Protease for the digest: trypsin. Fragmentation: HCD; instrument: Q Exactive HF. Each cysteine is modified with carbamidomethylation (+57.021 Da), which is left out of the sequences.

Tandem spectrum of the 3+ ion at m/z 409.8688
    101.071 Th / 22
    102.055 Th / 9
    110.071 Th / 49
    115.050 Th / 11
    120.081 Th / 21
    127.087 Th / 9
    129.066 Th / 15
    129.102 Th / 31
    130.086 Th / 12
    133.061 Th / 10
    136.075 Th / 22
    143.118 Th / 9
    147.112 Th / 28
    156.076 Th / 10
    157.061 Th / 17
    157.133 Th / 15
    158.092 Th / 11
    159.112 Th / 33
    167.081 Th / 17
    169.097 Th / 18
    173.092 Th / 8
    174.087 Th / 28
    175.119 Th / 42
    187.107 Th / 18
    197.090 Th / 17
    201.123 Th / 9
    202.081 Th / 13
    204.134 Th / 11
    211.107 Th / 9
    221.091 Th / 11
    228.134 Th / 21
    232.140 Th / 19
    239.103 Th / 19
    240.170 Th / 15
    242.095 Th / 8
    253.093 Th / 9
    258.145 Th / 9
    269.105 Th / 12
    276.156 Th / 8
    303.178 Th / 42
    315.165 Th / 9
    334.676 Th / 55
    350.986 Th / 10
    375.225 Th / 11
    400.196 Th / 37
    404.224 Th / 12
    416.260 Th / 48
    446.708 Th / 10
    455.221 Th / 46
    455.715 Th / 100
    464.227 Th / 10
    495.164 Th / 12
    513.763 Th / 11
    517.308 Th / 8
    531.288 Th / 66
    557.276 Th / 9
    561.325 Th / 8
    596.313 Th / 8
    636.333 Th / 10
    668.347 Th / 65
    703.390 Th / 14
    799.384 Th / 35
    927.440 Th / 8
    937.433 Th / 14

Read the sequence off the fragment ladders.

At charge 3+, a precursor m/z of 409.8688 gives a neutral mass of 1226.585 Da.

From a start of water plus a proton (19.018), the y ions read from the C-terminal end:
y1 175.119: +156.101 = R
y2 232.140: +57.021 = G
y3 303.178: +71.038 = A
y4 416.260: +113.082 = L/I
y5 531.288: +115.028 = D
y6 668.347: +137.059 = H
y7 799.384: +131.037 = M
y8 927.440: +128.056 = Q
From the end of the y ladder to the whole peptide (MH+): 300.15 = residues left unassigned

Partial sequence: [300.15]QMHDLAGR. L = Leu or Ile.

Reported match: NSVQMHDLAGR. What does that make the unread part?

- NSV: calculated 300.143, observed 300.15
The whole peptide comes to 1226.583 Da, against 1226.585 measured.

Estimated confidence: 0.99
Matched peaks:
* 175.119 = y1
* 232.140 = y2
* 303.178 = y3
* 416.260 = y4
* 531.288 = y5
* 668.347 = y6
* 334.676 = y6²⁺
* 799.384 = y7
* 400.196 = y7²⁺
* 927.440 = y8
* 464.227 = y8²⁺
* 513.763 = y9²⁺
* 557.276 = y10²⁺
* 202.081 = b2
* 158.092 = y1-NH3
* 455.221 = y8-H2O²⁺
* 455.715 = y8-NH3²⁺
* 174.087 = a2
* 129.066 = int AG
* 159.112 = int SV-CO
* 169.097 = int SV-H2O
* 187.107 = int SV
* 228.134 = int VQ
* 253.093 = int HD
* 269.105 = int MH
* 315.165 = int SVQ
* 101.071 = Q immonium
* 110.071 = H immonium